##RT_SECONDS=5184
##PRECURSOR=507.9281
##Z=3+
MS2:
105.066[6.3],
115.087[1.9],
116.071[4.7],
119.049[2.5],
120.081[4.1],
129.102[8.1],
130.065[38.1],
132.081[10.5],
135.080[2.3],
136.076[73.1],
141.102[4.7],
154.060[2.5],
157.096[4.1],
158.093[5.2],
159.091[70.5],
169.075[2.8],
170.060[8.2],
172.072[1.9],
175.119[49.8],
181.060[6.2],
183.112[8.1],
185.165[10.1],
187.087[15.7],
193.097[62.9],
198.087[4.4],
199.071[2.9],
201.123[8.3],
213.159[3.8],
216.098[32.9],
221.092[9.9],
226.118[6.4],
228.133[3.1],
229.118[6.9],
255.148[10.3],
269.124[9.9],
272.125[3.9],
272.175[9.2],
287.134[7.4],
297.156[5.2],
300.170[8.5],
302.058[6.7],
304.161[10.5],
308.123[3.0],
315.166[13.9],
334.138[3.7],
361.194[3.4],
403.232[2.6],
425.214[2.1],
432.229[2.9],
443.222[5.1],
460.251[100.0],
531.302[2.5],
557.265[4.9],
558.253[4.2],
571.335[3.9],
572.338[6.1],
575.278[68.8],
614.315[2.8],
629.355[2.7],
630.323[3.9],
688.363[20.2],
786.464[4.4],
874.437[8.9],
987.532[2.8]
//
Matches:
1. GYSQVLWLDGVER (confidence 0.99)
PTMs: none | Elemental formula: C69H104N18O21 | Calculated monoisotopic mass: 1520.7623 Da | Intensity explained: 77% | Bond coverage: 10 of 12 | Protein's organism: Priestia megaterium | Precursor neutral mass: 1520.762 Da | Order not fixed by the main ion series: G1-Y2, Q4-V5
Annotation: internal-GV-CO = 129.102; immonium Y = 136.076; internal-GV = 157.096; y1-NH3+ = 158.093; immonium W = 159.091; y1+ = 175.119; internal-VL-CO = 185.165; a2+ = 193.097; internal-SQ-H2O = 198.087; internal-LD-CO = 201.123; internal-VL = 213.159; internal-SQ = 216.098; b2+ = 221.092; internal-QV = 228.133; internal-LD = 229.118; internal-DGV = 272.125; internal-LW-CO = 272.175; y2-NH3+ = 287.134; internal-SQV-H2O = 297.156; internal-LW = 300.170; y2+ = 304.161; b3+ = 308.123; internal-SQV = 315.166; y3+ = 403.232; y4-NH3+ = 443.222; y4+ = 460.251; y5-H2O+ = 557.265; y5-NH3+ = 558.253; y5+ = 575.278; b6-H2O+ = 630.323; y6+ = 688.363; y7+ = 874.437; y8+ = 987.532

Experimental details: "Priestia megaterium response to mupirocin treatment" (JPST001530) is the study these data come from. Organism: Priestia megaterium NBRC 15308 = ATCC 14581. Recorded for this sample: strain: NBRC 15308 (ATCC 14581). Peptides were produced with trypsin as the protease. MS used: Q Exactive.